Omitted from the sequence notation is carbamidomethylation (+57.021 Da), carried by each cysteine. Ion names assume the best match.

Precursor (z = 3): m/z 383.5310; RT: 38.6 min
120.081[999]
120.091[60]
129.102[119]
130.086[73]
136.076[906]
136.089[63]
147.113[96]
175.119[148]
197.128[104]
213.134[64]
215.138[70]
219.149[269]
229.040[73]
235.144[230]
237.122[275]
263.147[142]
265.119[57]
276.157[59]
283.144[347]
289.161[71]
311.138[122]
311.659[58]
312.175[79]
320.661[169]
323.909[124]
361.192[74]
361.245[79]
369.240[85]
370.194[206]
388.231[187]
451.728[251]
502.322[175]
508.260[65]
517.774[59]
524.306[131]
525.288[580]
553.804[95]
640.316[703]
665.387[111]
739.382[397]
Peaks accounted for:
immonium F	120.081
immonium Y	136.076
y1+	175.119
a2+	219.149
y4++	263.147
int(FY-CO)	283.144
y2+	289.161
int(FY)	311.138
y5-H2O++	311.659
y5++	320.661
y6-H2O++	361.192
y6++	370.194
y3+	388.231
y7++	451.728
y4-NH3+	508.260
y4+	525.288
y5+	640.316
y6+	739.382
Leading candidate: VFYVDHVNR (0.90)
Modified residues: none
Molecular formula: C53H77N15O14
Mass error: -5.5 ppm
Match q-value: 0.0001
From protein: E3 ubiquitin-protein ligase HECW1 (HECW1, Q76N89)
Organism: Homo sapiens
Observed mass: 1147.571 Da

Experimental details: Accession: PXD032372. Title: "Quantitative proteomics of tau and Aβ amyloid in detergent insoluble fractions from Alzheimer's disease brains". Organism(s): Homo sapiens. Sample details: material: frontal cortex; clinical group: Alzheimer's disease. Proteins were cut into peptides with trypsin. Recorded with HCD fragmentation (instrument: Orbitrap Eclipse).